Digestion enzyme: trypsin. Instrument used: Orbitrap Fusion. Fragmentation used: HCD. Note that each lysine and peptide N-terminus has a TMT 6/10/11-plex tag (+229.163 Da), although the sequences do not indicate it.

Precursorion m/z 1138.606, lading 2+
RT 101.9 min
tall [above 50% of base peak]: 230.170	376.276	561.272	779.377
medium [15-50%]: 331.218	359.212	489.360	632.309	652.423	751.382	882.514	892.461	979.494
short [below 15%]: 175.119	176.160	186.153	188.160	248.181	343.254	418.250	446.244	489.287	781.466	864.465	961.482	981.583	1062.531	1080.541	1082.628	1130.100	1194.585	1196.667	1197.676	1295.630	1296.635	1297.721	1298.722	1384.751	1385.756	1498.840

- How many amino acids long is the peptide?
  16 residues.

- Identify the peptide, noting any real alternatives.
    ESDAFLSTNTVTEYLK (confidence 99%)

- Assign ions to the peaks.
  230.170 = cleaved tag | 331.218 = a1 | 359.212 = b1 | 376.276 = y1 | 418.250 = a2 | 446.244 = b2 | 489.360 = y2 | 561.272 = b3 | 632.309 = b4 | 652.423 = y3 | 751.382 = a5 | 779.377 = b5 | 781.466 = y4 | 864.465 = a6 | 882.514 = y5 | 892.461 = b6 | 961.482 = b7-18 | 979.494 = b7 | 981.583 = y6 | 1062.531 = b8-18 | 1080.541 = b8 | 1082.628 = y7 | 1130.100 = parent-17^2 | 1194.585 = b9 | 1196.667 = y8 | 1197.676 = y8 iso1 | 1295.630 = b10 | 1296.635 = b10 iso1 | 1297.721 = y9 | 1298.722 = y9 iso1 | 1384.751 = y10 | 1385.756 = y10 iso1

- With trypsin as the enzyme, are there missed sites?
  No missed cleavages.

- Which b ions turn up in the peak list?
  b1, b2, b3, b4, b5, b6, b7, b8, b9 and b10.

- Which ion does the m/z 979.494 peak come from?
  The peak at m/z 979.494 comes from b7, that is, the first 7 residues (ESDAFLS), charge 1+.

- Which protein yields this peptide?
  Cullin homolog 1 (Cul1, Q24311), residues 238 to 253 (shared; other genes: 1).